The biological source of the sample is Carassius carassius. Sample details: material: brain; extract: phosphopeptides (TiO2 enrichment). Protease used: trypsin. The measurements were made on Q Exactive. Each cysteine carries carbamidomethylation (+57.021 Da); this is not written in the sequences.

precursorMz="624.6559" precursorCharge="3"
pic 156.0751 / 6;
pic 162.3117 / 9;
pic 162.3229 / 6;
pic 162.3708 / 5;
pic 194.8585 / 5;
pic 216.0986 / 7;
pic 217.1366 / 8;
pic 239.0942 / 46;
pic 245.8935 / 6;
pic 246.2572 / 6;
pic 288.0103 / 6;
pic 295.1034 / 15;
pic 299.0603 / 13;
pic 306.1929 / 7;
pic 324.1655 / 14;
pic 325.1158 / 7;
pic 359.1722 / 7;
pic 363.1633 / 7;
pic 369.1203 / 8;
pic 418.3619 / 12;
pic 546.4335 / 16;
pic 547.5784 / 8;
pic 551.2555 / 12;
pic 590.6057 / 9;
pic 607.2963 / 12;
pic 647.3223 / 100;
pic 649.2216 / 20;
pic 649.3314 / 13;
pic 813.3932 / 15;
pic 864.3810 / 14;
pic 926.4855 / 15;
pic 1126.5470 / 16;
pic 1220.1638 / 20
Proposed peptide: NPFFHGIIAEVPEHHK, good
Modified residues: none
Mass error: -1.1 ppm
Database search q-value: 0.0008
Precursor neutral mass: 1870.946 Da
Fragment assignments:
m/z 647.3223: y5
m/z 1126.5470: b10
m/z 813.3932: b7
m/z 926.4855: b8
m/z 324.1655: y5++
m/z 359.1722: b3